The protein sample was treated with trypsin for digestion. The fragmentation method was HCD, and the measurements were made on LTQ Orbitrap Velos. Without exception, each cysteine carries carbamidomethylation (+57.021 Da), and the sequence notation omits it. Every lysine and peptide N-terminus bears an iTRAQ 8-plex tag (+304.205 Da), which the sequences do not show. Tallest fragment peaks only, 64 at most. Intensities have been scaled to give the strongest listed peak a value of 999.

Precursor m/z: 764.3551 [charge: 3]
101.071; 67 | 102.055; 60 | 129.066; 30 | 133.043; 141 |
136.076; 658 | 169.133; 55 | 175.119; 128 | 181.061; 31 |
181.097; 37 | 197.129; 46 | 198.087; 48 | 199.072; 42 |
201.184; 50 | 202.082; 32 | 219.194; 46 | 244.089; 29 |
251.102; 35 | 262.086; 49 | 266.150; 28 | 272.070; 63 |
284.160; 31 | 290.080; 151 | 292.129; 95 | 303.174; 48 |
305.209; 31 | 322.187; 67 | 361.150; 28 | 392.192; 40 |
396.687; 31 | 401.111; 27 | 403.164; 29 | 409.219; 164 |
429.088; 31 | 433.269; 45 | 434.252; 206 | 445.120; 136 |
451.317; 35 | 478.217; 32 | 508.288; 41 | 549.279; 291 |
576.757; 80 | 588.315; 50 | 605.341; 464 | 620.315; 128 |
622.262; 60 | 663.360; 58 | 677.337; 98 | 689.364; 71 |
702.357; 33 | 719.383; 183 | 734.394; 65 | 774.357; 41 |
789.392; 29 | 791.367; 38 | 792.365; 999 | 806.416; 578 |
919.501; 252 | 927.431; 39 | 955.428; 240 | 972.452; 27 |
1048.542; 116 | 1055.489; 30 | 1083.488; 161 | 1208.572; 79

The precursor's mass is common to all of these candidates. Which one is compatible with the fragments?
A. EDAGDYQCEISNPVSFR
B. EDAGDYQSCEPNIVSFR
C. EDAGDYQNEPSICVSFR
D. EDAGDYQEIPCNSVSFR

EDAGDYQCEISNPVSFR (A). Count the b and y ions that match: 18 for A, 12 for B, 12 for C and 12 for D.

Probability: 99%
Ion assignments:
792.37,b5
136.08,imm. Y
806.42,y7
605.34,y5
549.28,b2
919.50,y8
955.43,b6
434.25,b1
719.38,y6
409.22,y3
1083.49,b7
290.08,internal-CE
133.04,imm. C(cam)
620.32,b3
175.12,y1
1048.54,y9
677.34,b4
292.13,internal-YQ
1208.57,y10
101.07,imm. Q
322.19,y2
272.07,internal-CE-H2O
102.06,imm. E
169.13,internal-PV-CO
588.32,y5-NH3
262.09,internal-CE-CO
303.17,y5++
197.13,internal-PV
774.36,b5-H2O
508.29,y4
392.19,y3-NH3
927.43,a6
702.36,y6-NH3
202.08,internal-SN
305.21,intact tag
284.16,internal-PVS
129.07,internal-AG
1055.49,a7
403.16,internal-CEI
789.39,y7-NH3
244.09,internal-DAG
266.15,internal-PVS-H2O